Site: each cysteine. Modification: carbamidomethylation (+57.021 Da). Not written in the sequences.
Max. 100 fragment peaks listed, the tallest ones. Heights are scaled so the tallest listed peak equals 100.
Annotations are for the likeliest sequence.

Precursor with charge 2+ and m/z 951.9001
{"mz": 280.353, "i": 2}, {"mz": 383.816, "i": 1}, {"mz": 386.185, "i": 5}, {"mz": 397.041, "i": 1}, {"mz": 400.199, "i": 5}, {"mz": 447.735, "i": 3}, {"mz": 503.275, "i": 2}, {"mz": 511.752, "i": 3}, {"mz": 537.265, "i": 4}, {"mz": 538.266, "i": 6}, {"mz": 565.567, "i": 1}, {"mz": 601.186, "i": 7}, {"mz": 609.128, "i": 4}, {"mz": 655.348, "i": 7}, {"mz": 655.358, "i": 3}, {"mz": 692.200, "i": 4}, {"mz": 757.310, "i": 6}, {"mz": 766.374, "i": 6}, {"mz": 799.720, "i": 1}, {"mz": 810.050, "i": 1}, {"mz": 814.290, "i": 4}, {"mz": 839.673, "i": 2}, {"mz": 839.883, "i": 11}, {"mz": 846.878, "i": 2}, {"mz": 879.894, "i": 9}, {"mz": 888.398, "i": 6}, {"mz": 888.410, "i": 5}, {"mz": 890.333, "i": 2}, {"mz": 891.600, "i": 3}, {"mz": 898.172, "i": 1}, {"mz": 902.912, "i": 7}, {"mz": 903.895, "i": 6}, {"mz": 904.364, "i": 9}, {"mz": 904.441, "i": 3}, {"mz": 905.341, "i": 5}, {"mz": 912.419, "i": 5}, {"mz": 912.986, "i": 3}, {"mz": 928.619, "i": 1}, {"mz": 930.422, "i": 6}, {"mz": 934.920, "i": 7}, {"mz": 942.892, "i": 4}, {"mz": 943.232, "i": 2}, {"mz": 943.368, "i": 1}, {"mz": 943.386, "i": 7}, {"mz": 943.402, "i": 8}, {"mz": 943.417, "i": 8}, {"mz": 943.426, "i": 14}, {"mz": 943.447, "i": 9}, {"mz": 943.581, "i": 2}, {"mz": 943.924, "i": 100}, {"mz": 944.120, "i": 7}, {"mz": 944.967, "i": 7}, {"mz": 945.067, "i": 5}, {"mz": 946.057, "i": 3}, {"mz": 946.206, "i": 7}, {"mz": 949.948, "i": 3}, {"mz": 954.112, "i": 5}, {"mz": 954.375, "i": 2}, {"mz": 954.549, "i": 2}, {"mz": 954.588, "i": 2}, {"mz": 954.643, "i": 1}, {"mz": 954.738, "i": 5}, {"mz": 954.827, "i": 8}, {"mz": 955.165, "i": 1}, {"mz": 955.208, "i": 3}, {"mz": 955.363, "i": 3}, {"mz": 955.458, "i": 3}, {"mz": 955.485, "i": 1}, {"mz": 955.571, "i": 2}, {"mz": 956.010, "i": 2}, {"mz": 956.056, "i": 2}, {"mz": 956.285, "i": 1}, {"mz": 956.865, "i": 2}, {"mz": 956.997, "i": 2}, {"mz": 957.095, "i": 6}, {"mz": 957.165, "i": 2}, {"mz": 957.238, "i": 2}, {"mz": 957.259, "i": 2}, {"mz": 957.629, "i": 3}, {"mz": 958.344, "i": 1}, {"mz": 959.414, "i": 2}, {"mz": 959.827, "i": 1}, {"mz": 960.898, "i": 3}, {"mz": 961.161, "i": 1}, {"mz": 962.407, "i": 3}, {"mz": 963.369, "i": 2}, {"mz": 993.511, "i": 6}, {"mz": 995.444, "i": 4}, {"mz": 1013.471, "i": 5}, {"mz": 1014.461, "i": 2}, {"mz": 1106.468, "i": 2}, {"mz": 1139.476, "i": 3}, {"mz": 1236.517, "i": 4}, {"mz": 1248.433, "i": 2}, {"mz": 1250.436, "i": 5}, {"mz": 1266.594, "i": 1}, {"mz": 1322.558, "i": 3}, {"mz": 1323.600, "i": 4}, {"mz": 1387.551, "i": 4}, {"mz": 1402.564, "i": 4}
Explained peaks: 890.333: y6 | 1248.433: y10 | 400.199: b3 +RNE | 655.348: b6 +GVV | 1013.471: b10 | 538.266: b5-H2O | 995.444: b10-H2O | 902.912: prec-H3PO4++ | 942.892: prec-H2O++ | 943.386: prec-NH3++
Potential peptides:
1) RNEGVVGGEDY(ph)EEVDR (uncertain)

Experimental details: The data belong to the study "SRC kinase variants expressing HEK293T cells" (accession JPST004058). Organism: Homo sapiens. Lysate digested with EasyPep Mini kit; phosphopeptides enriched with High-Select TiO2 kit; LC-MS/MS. Experimental condition: strain: HEK293T; material: cell lysate; extract: TiO2 phosphopeptide enrichment. Peptides were produced with trypsin as the protease.